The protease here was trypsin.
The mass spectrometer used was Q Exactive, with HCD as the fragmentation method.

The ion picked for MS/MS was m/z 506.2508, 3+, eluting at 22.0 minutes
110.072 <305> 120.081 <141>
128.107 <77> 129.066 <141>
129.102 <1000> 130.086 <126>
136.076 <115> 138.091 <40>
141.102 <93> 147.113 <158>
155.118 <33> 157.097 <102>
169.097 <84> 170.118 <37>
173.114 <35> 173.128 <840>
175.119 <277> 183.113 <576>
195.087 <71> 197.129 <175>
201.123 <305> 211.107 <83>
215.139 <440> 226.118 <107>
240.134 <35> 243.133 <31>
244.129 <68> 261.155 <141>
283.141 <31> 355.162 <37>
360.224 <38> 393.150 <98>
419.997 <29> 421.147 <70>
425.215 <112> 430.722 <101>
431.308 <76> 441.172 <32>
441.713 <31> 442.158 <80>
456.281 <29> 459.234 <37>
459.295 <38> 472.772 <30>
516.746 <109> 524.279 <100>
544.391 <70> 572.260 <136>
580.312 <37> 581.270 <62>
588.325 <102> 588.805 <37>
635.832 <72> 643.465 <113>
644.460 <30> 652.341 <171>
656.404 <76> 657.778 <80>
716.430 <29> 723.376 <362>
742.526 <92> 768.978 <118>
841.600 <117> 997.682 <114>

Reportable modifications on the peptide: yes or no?
Nope.

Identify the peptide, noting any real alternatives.
EIIEDGHAQVSYR (firm)

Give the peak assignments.
110.072 (Imm-H) | 136.076 (Imm-Y) | 175.119 (y1) | 215.139 (a2) | 243.133 (b2) | 425.215 (y3) | 430.722 (y7++) | 459.234 (y8++) | 516.746 (y9++) | 524.279 (y4) | 572.260 (y10-H2O++) | 581.270 (y10++) | 652.341 (y5) | 723.376 (y6)

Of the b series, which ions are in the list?
b2.

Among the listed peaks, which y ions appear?
y1, y3, y4, y5, y6, y7, y8, y9 and y10.

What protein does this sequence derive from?
Integrin beta (LOC106578871, A0ABM3DHN3), residues 1017 to 1029.